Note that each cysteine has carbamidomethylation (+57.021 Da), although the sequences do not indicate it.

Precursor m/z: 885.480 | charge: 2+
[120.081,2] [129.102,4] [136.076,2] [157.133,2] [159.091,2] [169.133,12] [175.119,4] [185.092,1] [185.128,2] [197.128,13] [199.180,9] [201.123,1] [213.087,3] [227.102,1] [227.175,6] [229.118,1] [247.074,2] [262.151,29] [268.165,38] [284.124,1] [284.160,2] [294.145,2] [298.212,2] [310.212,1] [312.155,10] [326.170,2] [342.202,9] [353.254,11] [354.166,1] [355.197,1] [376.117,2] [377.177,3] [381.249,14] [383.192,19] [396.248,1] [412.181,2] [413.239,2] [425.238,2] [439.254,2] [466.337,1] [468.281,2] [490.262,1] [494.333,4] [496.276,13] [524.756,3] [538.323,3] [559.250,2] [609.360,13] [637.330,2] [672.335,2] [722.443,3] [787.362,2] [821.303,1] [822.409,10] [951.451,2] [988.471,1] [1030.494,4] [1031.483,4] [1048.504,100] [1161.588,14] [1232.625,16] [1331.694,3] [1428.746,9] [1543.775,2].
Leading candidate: ILN[Deamidated]PVAIPEGQFIDSR
How sure: 99%
Modifications: deamidation on N3; Elemental formula: C80H128N20O25; Theoretical neutral mass: 1768.9360 Da; Share of listed intensity explained: 87%; Bonds covered: 13 of 15; Order taken from the database: G10-Q11
Annotated peaks:
[120.081,2] [imm. F] [129.102,4] [?] [136.076,2] [?] [157.133,2] [int. AI-CO] [159.091,2] [?] [169.133,12] [int. PV-CO] [175.119,4] [y1] [185.092,1] [int. N[Deamidated]P-CO] [185.128,2] [int. AI] [197.128,13] [int. PV] [199.180,9] [a2] [201.123,1] [int. LN[Deamidated]-CO] [213.087,3] [int. N[Deamidated]P] [227.102,1] [int. PE] [227.175,6] [b2] [229.118,1] [int. LN[Deamidated]] [247.074,2] [?] [262.151,29] [y2] [268.165,38] [int. PVA] [284.124,1] [int. PEG] [284.160,2] [?] [294.145,2] [?] [298.212,2] [?] [310.212,1] [?] [312.155,10] [int. N[Deamidated]PV] [326.170,2] [int. LN[Deamidated]P] [342.202,9] [b3] [353.254,11] [?] [354.166,1] [?] [355.197,1] [?] [376.117,2] [?] [377.177,3] [y3] [381.249,14] [int. PVAI] [383.192,19] [int. N[Deamidated]PVA] [396.248,1] [?] [412.181,2] [int. PEGQ] [413.239,2] [?] [425.238,2] [int. LN[Deamidated]PV] [439.254,2] [b4] [466.337,1] [?] [468.281,2] [?] [490.262,1] [y4] [494.333,4] [?] [496.276,13] [?] [524.756,3] [y9++] [538.323,3] [b5] [559.250,2] [int. PEGQF] [609.360,13] [b6] [637.330,2] [y5] [672.335,2] [int. PEGQFI] [722.443,3] [b7] [787.362,2] [?] [821.303,1] [?] [822.409,10] [y7] [951.451,2] [y8] [988.471,1] [?] [1030.494,4] [y9-H2O] [1031.483,4] [y9-NH3] [1048.504,100] [y9] [1161.588,14] [y10] [1232.625,16] [y11] [1331.694,3] [y12] [1428.746,9] [y13] [1543.775,2] [y14].

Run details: Derived from Homo sapiens. Conditions of this sample: clinical group: histologically normal; time: fetal; material: heart; extract: basic reversed-phase peptide fractionation; method: basic reversed-phase fractionation, LTQ Orbitrap Elite; fraction: 12. Digestion protease: trypsin. Dissociation method: HCD.